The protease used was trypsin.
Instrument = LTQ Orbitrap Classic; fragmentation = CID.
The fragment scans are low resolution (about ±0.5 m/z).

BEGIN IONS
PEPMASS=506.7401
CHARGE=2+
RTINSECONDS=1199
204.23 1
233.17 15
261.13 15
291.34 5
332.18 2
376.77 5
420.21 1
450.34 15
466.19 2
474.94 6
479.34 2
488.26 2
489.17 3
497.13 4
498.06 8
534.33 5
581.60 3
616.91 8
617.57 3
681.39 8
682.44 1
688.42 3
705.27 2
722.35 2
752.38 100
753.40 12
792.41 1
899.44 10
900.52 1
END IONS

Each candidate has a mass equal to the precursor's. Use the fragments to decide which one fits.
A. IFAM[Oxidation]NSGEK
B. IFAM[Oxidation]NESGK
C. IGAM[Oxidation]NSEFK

Pick B, IFAM[Oxidation]NESGK. A count of matched b and y ions gives 10 for A, 13 for B and 2 for C.

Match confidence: 0.99
Fragment matches:
m/z 204.23: y2+
m/z 233.17: a2+
m/z 261.13: b2+
m/z 291.34: y3+
m/z 376.77: y7++
m/z 450.34: y8++
m/z 479.34: b4+
m/z 534.33: y5+
m/z 681.39: y6+
m/z 682.44: y6+ M+1
m/z 705.27: b6-NH3+
m/z 722.35: b6+
m/z 752.38: y7+
m/z 753.40: y7+ M+1
m/z 792.41: b7-NH3+
m/z 899.44: y8+
m/z 900.52: y8+ M+1